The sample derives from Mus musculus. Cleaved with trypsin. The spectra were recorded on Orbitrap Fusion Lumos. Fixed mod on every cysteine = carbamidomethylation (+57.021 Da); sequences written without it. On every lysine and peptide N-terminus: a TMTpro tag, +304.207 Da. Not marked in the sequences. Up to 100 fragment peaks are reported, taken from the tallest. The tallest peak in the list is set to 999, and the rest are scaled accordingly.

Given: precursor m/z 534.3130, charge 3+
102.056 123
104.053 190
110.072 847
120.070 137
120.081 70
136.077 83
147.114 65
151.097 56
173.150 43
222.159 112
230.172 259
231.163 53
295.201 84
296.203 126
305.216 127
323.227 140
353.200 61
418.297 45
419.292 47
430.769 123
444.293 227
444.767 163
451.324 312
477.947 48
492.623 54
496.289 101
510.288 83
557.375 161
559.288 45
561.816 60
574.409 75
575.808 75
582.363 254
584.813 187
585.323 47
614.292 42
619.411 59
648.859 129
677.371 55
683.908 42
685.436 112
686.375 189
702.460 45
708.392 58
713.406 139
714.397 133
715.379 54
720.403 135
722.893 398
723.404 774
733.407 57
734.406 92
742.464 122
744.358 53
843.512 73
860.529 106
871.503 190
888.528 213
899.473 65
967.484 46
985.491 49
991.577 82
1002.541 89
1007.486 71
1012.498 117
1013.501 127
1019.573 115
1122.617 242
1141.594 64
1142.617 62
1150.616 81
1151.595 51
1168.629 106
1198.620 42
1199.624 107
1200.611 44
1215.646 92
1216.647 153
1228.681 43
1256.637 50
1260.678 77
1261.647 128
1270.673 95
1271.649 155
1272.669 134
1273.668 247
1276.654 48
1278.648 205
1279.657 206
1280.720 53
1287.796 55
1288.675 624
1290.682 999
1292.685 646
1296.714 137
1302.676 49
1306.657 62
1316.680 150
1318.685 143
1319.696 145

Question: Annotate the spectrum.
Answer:
451.324: y_1
582.363: y_2
1122.617: y_7-H2O
888.528: b_5
871.503: b_5-NH3
104.053: M immonium
444.767: b_5++
557.375: b_2-NH3
713.406: y_3
305.216: whole tag
102.056: E immonium
742.464: b_4-NH3
1019.573: b_6
685.436: b_3-NH3
860.529: a_5
1002.541: b_6-NH3
510.288: b_6++
991.577: a_6
1150.616: b_7
575.808: b_7++
574.409: b_2
899.473: y_5
231.163: b_1++
702.460: b_3

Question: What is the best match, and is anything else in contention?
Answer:
1. RLQGEMMK, confident

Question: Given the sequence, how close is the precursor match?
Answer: Referenced to the computed m/z of 534.3101, the error is +5.3 ppm.

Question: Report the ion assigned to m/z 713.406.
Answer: The signal at m/z 713.406 is annotated y_3: the last 3 residues (MMK), charge 1+.